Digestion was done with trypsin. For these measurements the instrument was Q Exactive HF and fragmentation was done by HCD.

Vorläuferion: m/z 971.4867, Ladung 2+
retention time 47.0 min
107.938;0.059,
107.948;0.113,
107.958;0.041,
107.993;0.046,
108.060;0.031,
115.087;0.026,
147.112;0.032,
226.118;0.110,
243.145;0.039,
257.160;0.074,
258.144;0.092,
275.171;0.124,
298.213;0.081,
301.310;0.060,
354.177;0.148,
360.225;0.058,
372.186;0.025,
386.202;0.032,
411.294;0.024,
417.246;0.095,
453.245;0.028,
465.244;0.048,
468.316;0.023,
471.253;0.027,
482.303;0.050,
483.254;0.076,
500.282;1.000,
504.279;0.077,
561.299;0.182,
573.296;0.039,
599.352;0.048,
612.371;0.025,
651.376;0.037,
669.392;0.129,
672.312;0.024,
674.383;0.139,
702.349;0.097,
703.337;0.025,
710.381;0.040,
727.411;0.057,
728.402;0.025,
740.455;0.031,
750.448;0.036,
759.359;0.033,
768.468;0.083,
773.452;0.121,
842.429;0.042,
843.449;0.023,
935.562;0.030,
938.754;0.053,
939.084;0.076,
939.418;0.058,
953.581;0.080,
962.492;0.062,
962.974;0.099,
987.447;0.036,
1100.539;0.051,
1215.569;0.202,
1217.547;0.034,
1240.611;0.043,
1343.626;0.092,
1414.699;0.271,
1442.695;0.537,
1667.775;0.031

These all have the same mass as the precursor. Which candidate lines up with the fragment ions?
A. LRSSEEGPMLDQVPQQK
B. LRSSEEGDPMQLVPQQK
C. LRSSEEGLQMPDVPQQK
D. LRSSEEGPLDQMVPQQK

Option A. Compare the matched b and y ions: 17 for A, 12 for B, 12 for C and 12 for D.

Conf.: 99%
Interpreted peaks:
500.282  y4+
1442.695  b13+
1414.699  a13+
1215.569  b11+
354.177  int. PQQ
275.171  y2+
226.118  int. PQ
962.974  precursor-NH3++
702.349  b6+
258.144  y2-NH3+
1343.626  b12+
483.254  y4-NH3+
257.160  y2-H2O+
962.492  precursor-H2O++
727.411  y6+
1100.539  b10+
599.352  y5+
1240.611  y11+
842.429  y7+
710.381  y6-NH3+
573.296  b5+
987.447  b9+
759.359  b7+
147.112  y1+
386.202  y3-NH3+
1667.775  b15+
453.245  int. QVPQ
672.312  b12++